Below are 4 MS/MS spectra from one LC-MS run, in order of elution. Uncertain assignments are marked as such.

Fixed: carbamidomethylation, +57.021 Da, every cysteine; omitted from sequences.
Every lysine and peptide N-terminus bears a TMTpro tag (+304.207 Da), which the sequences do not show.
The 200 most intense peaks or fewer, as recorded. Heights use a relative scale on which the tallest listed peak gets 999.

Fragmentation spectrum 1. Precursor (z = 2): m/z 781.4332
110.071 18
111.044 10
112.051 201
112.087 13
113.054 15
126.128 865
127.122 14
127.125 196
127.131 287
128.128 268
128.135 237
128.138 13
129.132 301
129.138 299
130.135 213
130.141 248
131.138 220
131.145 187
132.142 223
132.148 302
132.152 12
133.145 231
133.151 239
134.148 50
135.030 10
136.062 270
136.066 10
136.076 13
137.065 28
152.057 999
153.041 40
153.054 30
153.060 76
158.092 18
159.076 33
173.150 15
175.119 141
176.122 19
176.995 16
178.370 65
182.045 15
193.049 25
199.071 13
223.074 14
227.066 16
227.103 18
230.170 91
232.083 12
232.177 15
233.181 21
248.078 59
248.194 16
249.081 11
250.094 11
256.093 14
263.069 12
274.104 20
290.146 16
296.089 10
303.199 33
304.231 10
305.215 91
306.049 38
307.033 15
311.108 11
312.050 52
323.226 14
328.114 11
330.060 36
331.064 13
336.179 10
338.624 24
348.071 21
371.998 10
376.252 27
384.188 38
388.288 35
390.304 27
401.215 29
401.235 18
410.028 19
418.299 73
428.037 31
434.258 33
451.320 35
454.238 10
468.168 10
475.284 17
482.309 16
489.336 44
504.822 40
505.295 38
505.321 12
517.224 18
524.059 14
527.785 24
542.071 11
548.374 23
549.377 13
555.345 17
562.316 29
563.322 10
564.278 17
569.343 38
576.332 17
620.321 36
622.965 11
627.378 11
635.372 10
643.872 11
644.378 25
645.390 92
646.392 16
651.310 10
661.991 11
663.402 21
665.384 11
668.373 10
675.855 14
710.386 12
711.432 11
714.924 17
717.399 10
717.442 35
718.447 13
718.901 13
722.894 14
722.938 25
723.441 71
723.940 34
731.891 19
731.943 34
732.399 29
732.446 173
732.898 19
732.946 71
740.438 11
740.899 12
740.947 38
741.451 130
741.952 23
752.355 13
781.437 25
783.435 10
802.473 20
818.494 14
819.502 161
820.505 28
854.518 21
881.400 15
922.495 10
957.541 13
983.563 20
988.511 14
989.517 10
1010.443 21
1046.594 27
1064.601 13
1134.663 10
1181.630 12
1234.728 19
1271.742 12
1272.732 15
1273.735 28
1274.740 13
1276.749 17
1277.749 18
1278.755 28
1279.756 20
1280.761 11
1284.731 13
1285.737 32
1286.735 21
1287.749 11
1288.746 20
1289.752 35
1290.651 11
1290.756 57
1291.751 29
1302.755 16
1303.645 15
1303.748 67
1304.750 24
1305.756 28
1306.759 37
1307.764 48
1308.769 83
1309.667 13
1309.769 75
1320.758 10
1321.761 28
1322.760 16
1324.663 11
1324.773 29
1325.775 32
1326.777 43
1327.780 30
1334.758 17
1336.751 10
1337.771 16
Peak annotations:
- 112.087: R-NH3 immonium
- 126.128: reporter ion
- 127.122: reporter ion
- 127.125: reporter ion
- 127.131: reporter ion
- 128.128: reporter ion
- 128.135: reporter ion
- 128.138: reporter ion
- 129.132: reporter ion
- 129.138: reporter ion
- 130.135: reporter ion
- 130.141: reporter ion
- 131.138: reporter ion
- 131.145: reporter ion
- 132.142: reporter ion
- 132.148: reporter ion
- 132.152: reporter ion
- 133.145: reporter ion
- 133.151: reporter ion
- 134.148: reporter ion
- 158.092: y1-NH3
- 175.119: y1
- 176.122: y1+i
- 290.146: y2
- 305.215: tag ion
- 390.304: a1
- 418.299: b1
- 489.336: b2
- 548.374: a3
- 549.377: a3+i
- 564.278: y7-NH3(2+)
- 645.390: b4-H3PO4
- 646.392: b4-H3PO4+i
- 732.446: precursor-H3PO4(2+)
- 732.946: precursor-H3PO4(2+)+i
- 781.437: precursor(2+)
- 802.473: y4-NH3
- 819.502: y4
- 820.505: y4+i
- 1046.594: y7-H3PO4
- 1272.732: b6
Possible identities:
1. LASS[+79.9663]PKDR 85%
2. LAS[+79.9663]SPKDR 10%
Elemental formula: C52[13C]14H115N14[15N]4O22P
Bonds covered: 5 of 7
Measured neutral mass: 1560.852 Da

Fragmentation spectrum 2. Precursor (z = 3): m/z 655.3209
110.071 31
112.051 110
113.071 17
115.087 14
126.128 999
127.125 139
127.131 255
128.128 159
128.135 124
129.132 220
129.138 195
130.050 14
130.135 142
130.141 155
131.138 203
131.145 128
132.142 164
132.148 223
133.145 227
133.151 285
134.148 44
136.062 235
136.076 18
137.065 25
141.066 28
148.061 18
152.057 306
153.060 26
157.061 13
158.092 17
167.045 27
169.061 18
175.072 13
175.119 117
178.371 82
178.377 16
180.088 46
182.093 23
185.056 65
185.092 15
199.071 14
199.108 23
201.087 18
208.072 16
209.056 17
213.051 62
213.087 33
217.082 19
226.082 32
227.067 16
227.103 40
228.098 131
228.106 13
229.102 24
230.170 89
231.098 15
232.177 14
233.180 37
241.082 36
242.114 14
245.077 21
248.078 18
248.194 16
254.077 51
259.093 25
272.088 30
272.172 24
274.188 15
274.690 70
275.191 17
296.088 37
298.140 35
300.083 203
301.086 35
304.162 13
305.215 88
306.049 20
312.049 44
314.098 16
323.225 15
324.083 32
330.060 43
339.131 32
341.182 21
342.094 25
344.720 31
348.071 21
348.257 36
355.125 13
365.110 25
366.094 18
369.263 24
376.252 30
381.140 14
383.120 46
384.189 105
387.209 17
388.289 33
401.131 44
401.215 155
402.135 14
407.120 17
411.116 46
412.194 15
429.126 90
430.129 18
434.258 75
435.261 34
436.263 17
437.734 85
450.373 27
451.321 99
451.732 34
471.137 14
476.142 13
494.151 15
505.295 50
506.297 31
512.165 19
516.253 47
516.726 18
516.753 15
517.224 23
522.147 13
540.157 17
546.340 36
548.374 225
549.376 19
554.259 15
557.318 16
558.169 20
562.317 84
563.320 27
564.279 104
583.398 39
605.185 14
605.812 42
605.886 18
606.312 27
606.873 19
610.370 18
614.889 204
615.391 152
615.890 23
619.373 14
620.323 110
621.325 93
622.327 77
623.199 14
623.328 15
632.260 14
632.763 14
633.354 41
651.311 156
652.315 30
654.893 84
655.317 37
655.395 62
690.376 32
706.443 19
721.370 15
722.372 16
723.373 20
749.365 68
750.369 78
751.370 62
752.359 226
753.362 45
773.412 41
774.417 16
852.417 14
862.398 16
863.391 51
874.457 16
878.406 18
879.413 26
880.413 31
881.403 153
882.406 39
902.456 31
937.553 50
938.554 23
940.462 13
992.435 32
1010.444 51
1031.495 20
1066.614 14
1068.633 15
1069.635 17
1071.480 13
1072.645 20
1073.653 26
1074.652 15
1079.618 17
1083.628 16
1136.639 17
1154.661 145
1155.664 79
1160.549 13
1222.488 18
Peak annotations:
- 126.128: reporter ion
- 127.125: reporter ion
- 127.131: reporter ion
- 128.128: reporter ion
- 128.135: reporter ion
- 129.132: reporter ion
- 129.138: reporter ion
- 130.135: reporter ion
- 130.141: reporter ion
- 131.138: reporter ion
- 131.145: reporter ion
- 132.142: reporter ion
- 132.148: reporter ion
- 133.145: reporter ion
- 133.151: reporter ion
- 134.148: reporter ion
- 274.690: y2(2+)
- 275.191: y2(2+)+i
- 305.215: tag ion
- 344.720: y4-H2O(2+)
- 348.257: a1
- 376.252: b1
- 451.321: y1
- 505.295: b2
- 506.297: b2+i
- 548.374: y2
- 549.376: y2+i
- 562.317: b3
- 563.320: b3+i
- 633.354: b4
- 690.376: b5
- 706.443: y4
- 773.412: b6-H3PO4
- 774.417: b6-H3PO4+i
- 902.456: b7-H3PO4
- 1031.495: b8-H3PO4
- 1160.549: b9-H3PO4
Possible identities:
1. AEGAGT[+79.9663]EEEGTPK 90%
Elemental formula: C67[13C]14H133N16[15N]4O33P
Bonds covered: 8 of 12
Measured neutral mass: 1962.941 Da

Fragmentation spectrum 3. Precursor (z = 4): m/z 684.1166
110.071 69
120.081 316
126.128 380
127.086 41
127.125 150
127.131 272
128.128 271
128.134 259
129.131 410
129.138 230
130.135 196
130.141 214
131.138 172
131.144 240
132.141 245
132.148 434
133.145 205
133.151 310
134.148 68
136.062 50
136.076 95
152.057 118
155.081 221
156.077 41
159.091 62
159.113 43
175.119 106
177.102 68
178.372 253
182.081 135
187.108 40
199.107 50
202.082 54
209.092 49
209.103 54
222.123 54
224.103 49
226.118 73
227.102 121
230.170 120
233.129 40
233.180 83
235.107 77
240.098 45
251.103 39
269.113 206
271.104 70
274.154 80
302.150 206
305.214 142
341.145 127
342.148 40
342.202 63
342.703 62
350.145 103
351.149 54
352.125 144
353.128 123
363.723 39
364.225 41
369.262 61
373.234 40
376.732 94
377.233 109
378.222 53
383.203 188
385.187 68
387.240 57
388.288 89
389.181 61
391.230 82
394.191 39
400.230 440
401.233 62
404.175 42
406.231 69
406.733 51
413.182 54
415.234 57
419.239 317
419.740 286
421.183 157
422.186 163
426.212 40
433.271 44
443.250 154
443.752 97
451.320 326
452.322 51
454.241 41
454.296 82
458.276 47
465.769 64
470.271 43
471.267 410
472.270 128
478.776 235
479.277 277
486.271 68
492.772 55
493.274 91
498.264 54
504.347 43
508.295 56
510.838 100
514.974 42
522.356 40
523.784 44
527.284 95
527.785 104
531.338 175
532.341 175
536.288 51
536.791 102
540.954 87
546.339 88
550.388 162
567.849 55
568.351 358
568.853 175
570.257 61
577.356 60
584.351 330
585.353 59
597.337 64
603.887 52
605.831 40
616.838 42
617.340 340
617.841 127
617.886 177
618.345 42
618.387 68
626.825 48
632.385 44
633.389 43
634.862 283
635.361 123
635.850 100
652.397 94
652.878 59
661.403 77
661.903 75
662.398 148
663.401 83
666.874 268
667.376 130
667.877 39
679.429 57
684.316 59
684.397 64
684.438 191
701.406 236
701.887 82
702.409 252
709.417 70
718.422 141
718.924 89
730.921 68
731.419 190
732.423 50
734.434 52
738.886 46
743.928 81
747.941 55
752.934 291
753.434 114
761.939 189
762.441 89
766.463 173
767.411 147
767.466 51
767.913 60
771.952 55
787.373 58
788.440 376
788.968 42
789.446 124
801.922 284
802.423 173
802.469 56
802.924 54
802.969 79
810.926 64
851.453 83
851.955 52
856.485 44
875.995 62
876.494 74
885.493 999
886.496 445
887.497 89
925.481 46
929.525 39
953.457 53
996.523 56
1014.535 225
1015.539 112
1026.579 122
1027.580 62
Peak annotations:
- 120.081: F immonium
- 126.128: reporter ion
- 127.086: PG-CO internal
- 127.125: reporter ion
- 127.131: reporter ion
- 128.128: reporter ion
- 128.134: reporter ion
- 129.131: reporter ion
- 129.138: reporter ion
- 130.135: reporter ion
- 130.141: reporter ion
- 131.138: reporter ion
- 131.144: reporter ion
- 132.141: reporter ion
- 132.148: reporter ion
- 133.145: reporter ion
- 133.151: reporter ion
- 134.148: reporter ion
- 155.081: PG internal
- 159.113: VS-CO internal
- 175.119: y1
- 187.108: VS internal
- 199.107: EP-CO internal
- 202.082: SN internal
- 209.092: EP-H2O internal
- 226.118: APG internal
- 227.102: EP internal
- 302.150: PGF internal
- 305.214: tag ion
- 369.262: b1(2+)
- 383.203: y4-NH3
- 400.230: y4
- 401.233: y4+i
- 415.234: PGFL internal
- 443.250: y9(2+)
- 443.752: y9(2+)+i
- 454.241: y5-NH3
- 454.296: b3-H3PO4(2+)
- 471.267: y5
- 472.270: y5+i
- 486.271: PGFLA internal
- 510.838: b4-H3PO4(2+)
- 568.351: b5-H3PO4(2+)
- 568.853: b5-H3PO4(2+)+i
- 584.351: y6
- 585.353: y6+i
- 617.340: b5(2+)
- 617.841: b5(2+)+i
- 617.886: b6-H3PO4(2+)
- 618.345: b5(2+)+2i
- 618.387: b6-H3PO4(2+)+i
- 661.403: b7-H3PO4(2+)
- 661.903: b7-H3PO4(2+)+i
- 666.874: b6(2+)
- 667.376: b6(2+)+i
- 667.877: b6(2+)+2i
- 718.422: b8-H3PO4(2+)
- 718.924: b8-H3PO4(2+)+i
- 731.419: y7
- 732.423: y7+i
- 761.939: b9-H3PO4(2+)
- 762.441: b9-H3PO4(2+)+i
- 767.411: b8(2+)
- 767.913: b8(2+)+i
- 788.440: y8
- 789.446: y8+i
- 801.922: b9-H2O(2+)
- 802.423: b9-H2O(2+)+i
- 802.924: b9-H2O(2+)+2i
- 810.926: b9(2+)
- 851.453: b10-H2O(2+)
- 851.955: b10-H2O(2+)+i
- 875.995: b11-H3PO4(2+)
- 876.494: b11-H3PO4(2+)+i
- 885.493: y9
- 886.496: y9+i
- 887.497: y9+2i
- 996.523: y10-H2O
- 1014.535: y10
- 1015.539: y10+i
Possible identities:
1. KTS[+79.9663]LDVSNSVEPGFLAPGAR 75%
2. KT[+79.9663]SLDVSNSVEPGFLAPGAR 25%
Measured neutral mass: 2732.437 Da

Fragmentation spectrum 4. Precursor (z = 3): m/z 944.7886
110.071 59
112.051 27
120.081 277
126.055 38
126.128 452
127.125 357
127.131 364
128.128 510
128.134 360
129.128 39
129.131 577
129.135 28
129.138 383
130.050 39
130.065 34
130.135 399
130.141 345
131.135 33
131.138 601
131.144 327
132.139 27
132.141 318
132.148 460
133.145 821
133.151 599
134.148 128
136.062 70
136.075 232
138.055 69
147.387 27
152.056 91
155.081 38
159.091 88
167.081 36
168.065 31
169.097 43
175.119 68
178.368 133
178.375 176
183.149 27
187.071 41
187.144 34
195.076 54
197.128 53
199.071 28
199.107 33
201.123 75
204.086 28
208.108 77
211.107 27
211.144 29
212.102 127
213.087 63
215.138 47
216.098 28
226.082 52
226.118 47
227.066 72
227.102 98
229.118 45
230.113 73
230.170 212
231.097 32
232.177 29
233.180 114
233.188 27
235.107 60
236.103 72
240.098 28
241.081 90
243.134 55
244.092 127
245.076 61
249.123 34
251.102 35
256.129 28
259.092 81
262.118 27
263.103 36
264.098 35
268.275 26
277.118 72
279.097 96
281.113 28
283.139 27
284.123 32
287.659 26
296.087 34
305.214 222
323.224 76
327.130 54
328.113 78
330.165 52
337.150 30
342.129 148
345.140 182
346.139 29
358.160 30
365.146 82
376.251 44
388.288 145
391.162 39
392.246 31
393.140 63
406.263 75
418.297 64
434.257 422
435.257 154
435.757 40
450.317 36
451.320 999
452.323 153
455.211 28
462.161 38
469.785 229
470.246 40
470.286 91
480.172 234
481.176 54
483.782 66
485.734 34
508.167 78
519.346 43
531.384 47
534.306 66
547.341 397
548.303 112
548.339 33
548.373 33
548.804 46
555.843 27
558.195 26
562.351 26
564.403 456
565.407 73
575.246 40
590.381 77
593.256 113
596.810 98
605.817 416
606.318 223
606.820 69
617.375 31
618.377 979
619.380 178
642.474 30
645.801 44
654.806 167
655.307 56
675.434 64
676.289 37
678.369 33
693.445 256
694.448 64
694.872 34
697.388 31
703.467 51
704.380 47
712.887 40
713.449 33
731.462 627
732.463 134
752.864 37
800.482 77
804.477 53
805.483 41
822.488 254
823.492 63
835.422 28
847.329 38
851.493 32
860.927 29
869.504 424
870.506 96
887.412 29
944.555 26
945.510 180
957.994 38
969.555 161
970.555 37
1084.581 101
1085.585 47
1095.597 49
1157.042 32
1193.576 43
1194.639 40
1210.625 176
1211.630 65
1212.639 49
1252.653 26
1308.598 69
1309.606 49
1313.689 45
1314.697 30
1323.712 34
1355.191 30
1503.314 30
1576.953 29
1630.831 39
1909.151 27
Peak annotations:
- 120.081: F immonium
- 126.128: reporter ion
- 127.125: reporter ion
- 127.131: reporter ion
- 128.128: reporter ion
- 128.134: reporter ion
- 129.128: reporter ion
- 129.131: reporter ion
- 129.135: reporter ion
- 129.138: reporter ion
- 130.135: reporter ion
- 130.141: reporter ion
- 131.135: reporter ion
- 131.138: reporter ion
- 131.144: reporter ion
- 132.139: reporter ion
- 132.141: reporter ion
- 132.148: reporter ion
- 133.145: reporter ion
- 133.151: reporter ion
- 134.148: reporter ion
- 187.144: LT-CO internal
- 197.128: LT-H2O internal
- 199.107: PE-CO internal
- 201.123: DL-CO internal
- 212.102: TQ-H2O internal
- 215.138: LT internal
- 216.098: QD-CO internal
- 227.066: ED-H2O internal
- 227.102: PE internal
- 229.118: DL internal
- 230.113: TQ internal
- 231.097: EE-CO internal
- 235.107: DF-CO internal
- 241.081: EE-H2O internal
- 243.134: EL internal
- 244.092: QD internal
- 245.076: ED internal
- 249.123: FE-CO internal
- 259.092: EE internal
- 263.103: DF internal
- 277.118: FE internal
- 305.214: tag ion
- 327.130: TQD-H2O internal
- 330.165: DLT internal
- 342.129: PED internal
- 345.140: TQD internal
- 358.160: EDL internal
- 391.162: QDF internal
- 406.263: a1
- 434.257: b1
- 435.257: b1+i
- 451.320: y1
- 452.323: y1+i
- 455.211: PEDL internal
- 519.346: a2
- 547.341: b2
- 564.403: y2
- 565.407: y2+i
- 590.381: a3
- 618.377: b3
- 619.380: b3+i
- 675.434: y3-H2O
- 693.445: y3
- 694.448: y3+i
- 703.467: a4
- 713.449: b4-H2O
- 731.462: b4
- 732.463: b4+i
- 800.482: b5-H3PO4
- 804.477: y4-H2O
- 805.483: y4-H2O+i
- 822.488: y4
- 823.492: y4+i
- 969.555: y5
- 970.555: y5+i
- 1084.581: y6
- 1085.585: y6+i
- 1193.576: b8-H3PO4
- 1194.639: y7-H2O
- 1308.598: b9-H3PO4
- 1309.606: b9-H3PO4+i
- 1313.689: y8
- 1314.697: y8+i
Possible identities:
1. ELALS[+79.9663]S[+79.9663]PEDLTQDFEELK 99%
Elemental formula: C106[13C]14H194N22[15N]4O47P2
Bonds covered: 11 of 17
Measured neutral mass: 2831.344 Da

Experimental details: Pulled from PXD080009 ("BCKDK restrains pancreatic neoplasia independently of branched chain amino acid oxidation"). The specimen is from Mus musculus. The sample: material: pancreas tissue; extract: phosphopeptide enrichment (Fe-NTA). The protease used was trypsin. Note that the data were acquired on Orbitrap Fusion Lumos with HCD fragmentation.